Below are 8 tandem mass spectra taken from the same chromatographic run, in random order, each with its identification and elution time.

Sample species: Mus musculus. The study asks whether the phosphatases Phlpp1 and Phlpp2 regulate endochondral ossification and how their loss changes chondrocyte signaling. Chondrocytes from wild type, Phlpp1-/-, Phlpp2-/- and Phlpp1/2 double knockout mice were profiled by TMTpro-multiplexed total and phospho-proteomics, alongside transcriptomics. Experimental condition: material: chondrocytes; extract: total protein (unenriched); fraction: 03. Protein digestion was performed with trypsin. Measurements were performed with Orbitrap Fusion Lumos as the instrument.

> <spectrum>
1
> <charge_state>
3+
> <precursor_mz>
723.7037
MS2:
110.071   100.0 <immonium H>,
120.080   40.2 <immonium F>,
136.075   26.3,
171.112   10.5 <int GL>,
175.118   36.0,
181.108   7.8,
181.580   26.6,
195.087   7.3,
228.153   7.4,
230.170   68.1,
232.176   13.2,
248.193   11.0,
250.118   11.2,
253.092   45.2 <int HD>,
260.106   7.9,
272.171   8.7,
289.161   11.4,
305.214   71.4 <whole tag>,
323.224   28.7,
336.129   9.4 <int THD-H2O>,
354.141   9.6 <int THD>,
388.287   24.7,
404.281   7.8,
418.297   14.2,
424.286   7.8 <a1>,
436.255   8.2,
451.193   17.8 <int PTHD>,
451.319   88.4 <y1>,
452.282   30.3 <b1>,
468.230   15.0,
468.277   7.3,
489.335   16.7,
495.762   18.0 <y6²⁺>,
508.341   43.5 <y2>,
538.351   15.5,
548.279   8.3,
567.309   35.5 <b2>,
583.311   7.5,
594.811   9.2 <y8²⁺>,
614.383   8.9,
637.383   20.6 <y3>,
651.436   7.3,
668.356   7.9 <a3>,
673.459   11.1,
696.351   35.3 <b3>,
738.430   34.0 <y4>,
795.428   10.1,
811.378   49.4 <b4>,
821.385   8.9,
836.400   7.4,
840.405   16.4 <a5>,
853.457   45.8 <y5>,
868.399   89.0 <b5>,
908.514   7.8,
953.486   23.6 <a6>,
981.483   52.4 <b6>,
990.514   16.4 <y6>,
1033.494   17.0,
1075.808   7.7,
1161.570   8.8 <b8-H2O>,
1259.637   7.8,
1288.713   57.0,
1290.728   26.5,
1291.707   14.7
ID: [TMTpro]-FDEN[Deamidated]GLPTHDTEGK[TMTpro]
ID confidence: 0.99
Competing matches: none found
Elution time: 65.0 minutes

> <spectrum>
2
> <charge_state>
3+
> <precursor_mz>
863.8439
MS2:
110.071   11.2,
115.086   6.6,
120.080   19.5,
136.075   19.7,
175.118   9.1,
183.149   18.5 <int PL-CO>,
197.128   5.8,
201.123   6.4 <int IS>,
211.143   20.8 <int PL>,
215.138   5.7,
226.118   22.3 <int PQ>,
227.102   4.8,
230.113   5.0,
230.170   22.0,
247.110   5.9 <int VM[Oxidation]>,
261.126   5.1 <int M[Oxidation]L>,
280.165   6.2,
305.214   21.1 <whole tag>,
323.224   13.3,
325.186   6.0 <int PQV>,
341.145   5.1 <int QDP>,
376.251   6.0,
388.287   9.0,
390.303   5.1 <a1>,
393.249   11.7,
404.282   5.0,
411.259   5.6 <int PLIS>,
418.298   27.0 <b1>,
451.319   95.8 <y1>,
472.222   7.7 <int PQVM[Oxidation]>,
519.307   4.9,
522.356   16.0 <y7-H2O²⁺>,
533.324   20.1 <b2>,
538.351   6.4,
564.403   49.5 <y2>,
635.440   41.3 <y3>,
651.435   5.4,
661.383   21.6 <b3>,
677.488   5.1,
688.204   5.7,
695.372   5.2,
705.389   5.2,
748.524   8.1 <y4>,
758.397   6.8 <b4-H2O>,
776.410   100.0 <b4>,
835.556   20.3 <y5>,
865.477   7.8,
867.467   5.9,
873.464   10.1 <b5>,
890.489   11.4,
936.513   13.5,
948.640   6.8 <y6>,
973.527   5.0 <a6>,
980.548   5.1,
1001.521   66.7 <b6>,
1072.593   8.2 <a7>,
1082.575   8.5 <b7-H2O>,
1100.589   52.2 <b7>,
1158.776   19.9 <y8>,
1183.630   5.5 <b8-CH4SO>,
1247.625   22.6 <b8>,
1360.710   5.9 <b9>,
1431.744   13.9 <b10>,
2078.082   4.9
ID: [TMTpro]-IN[Deamidated]QDPQVM[Oxidation]LAPLISIALK[TMTpro]
ID confidence: 0.99
Competing matches: none found
Elution time: 127.8 minutes

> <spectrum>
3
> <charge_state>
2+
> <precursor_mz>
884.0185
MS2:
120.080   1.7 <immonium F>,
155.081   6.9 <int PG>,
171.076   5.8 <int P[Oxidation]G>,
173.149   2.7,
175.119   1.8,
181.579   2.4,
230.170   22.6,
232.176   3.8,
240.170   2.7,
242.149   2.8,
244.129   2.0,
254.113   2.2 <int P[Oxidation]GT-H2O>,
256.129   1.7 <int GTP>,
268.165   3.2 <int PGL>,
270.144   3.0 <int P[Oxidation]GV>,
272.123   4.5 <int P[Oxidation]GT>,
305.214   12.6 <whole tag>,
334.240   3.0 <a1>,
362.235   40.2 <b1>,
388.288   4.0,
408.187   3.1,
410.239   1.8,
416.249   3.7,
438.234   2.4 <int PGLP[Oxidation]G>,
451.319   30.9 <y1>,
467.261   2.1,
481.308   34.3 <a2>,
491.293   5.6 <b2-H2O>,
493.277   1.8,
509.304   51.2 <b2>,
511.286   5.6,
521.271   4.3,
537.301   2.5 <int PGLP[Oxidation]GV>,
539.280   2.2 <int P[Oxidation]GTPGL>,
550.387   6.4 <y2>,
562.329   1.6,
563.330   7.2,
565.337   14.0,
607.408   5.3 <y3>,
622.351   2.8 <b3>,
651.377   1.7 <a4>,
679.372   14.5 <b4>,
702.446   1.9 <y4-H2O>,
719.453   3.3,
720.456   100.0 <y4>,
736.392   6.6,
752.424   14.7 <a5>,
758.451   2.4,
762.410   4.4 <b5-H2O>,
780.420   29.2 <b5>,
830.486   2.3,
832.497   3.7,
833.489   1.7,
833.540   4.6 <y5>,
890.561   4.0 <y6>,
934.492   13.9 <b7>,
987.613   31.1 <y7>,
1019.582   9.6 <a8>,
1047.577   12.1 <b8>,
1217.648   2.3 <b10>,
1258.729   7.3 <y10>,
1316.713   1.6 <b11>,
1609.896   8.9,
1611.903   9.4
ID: [TMTpro]-GFP[Oxidation]GTPGLP[Oxidation]GVK[TMTpro]
ID confidence: 0.90
Competing matches: none found
Elution time: 81.0 minutes

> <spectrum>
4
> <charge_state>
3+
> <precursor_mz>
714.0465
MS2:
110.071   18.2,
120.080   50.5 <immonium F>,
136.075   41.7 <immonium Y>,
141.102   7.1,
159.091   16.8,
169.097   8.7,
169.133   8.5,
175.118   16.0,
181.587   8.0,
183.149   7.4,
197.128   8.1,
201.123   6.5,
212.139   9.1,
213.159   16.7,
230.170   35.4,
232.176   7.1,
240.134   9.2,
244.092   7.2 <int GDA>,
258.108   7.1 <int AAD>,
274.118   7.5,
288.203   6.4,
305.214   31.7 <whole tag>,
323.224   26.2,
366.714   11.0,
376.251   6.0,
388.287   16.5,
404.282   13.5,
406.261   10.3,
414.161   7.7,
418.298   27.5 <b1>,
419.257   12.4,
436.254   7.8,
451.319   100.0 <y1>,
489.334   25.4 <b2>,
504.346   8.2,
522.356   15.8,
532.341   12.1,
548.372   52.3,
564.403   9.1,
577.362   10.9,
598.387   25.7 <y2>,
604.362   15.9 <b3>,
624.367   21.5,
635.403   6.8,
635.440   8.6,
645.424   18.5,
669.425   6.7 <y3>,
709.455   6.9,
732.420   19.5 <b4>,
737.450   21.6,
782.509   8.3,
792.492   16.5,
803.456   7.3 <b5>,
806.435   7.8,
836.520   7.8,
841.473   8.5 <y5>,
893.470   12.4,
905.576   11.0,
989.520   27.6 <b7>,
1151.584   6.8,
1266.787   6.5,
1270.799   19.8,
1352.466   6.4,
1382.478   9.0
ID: [TMTpro]-LAN[Deamidated]QAADYFGDAFK[TMTpro]
ID confidence: 0.99
Competing matches: none found
Elution time: 103.1 minutes

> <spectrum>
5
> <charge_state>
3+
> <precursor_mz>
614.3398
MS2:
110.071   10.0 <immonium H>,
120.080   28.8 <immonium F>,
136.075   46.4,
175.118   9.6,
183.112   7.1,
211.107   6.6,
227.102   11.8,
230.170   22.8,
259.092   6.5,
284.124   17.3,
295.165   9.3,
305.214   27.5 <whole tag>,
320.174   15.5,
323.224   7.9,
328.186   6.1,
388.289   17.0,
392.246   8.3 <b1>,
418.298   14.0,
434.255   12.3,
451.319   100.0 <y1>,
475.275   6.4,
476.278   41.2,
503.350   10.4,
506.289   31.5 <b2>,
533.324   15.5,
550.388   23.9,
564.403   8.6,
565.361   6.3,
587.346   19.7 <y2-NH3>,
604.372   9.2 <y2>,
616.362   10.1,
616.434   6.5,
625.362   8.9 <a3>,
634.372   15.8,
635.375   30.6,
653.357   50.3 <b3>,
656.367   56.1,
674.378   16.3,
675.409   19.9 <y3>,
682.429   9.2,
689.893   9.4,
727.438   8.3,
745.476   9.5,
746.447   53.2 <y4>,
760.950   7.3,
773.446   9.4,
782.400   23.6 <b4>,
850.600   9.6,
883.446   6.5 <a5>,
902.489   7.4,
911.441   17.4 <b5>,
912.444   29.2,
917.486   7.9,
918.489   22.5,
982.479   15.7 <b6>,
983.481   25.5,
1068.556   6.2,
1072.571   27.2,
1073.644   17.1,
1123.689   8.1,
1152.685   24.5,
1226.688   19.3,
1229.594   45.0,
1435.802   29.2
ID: [TMTpro]-SNFEEALAAH[Oxidation]K[TMTpro]
ID confidence: 0.90
Competing matches: none found
Elution time: 85.1 minutes

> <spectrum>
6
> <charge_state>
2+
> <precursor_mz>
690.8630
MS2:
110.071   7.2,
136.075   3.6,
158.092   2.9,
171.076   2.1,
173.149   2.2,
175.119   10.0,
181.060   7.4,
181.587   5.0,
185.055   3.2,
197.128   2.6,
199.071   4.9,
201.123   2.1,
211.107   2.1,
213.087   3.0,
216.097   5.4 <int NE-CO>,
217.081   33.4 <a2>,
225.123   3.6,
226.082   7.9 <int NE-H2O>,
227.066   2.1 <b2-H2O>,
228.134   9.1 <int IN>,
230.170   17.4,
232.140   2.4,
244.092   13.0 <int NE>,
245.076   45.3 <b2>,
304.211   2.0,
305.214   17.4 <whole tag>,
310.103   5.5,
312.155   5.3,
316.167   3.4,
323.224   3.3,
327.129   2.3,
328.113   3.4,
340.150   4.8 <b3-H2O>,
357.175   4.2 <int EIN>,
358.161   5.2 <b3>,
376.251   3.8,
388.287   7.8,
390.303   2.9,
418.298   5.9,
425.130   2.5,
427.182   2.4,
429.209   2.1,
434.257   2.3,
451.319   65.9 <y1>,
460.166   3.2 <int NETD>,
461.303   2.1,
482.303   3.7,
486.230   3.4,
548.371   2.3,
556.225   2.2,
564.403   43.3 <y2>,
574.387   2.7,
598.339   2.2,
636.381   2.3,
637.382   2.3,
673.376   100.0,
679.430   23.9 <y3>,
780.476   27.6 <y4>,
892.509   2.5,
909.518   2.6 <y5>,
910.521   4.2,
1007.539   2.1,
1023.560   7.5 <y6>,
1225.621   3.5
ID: DEINETDLK[TMTpro]
ID confidence: 0.99
Competing matches: none found
Elution time: 56.6 minutes

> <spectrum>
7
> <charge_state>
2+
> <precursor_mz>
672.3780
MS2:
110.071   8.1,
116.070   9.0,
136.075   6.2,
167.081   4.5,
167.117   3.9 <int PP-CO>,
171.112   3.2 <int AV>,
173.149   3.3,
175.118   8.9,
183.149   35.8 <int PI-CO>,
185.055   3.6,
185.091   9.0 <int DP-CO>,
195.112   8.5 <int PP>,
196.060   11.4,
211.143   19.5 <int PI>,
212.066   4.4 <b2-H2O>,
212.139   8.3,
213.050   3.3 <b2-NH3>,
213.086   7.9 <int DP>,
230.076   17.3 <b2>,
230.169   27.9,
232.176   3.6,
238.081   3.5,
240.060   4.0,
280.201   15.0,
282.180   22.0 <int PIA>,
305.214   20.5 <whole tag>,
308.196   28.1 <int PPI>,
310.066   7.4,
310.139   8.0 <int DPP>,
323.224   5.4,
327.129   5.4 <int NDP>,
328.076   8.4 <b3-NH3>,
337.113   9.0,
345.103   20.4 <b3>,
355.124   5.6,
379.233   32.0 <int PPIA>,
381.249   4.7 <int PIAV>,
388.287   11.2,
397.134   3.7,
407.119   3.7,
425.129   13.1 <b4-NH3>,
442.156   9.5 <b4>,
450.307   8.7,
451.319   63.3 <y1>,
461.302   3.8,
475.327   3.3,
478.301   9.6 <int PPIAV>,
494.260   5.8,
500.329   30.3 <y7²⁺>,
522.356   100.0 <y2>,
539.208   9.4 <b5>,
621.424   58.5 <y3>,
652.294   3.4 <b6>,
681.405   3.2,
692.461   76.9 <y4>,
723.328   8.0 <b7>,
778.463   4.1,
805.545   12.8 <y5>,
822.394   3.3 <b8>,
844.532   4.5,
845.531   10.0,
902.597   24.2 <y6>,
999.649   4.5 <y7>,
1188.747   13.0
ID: DNDPPIAVAK[TMTpro]
ID confidence: 0.99
Competing matches: none found
Elution time: 61.9 minutes

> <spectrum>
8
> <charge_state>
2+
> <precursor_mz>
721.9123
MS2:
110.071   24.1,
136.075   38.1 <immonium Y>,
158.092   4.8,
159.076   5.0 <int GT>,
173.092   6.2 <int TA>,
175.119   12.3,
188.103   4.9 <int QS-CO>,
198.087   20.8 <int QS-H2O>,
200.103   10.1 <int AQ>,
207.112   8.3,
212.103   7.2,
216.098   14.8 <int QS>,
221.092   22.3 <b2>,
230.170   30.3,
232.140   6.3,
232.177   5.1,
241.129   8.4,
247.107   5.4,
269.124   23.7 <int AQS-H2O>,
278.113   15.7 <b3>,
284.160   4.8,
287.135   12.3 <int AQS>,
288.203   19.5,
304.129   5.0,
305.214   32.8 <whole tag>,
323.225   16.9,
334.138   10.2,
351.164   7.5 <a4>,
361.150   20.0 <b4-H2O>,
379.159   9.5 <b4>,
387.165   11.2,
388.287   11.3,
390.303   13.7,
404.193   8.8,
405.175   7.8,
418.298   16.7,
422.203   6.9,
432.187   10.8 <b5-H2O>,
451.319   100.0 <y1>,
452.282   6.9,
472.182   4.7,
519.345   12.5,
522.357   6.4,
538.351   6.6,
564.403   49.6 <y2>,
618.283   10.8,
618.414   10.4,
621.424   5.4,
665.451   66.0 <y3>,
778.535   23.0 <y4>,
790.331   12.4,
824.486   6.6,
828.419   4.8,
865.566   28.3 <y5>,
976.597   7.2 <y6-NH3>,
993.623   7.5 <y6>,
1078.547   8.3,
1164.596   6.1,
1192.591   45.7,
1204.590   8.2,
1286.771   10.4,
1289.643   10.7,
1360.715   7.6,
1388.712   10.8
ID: YGGTAQSLTLK[TMTpro]
ID confidence: 0.99
Competing matches: none found
Elution time: 63.8 minutes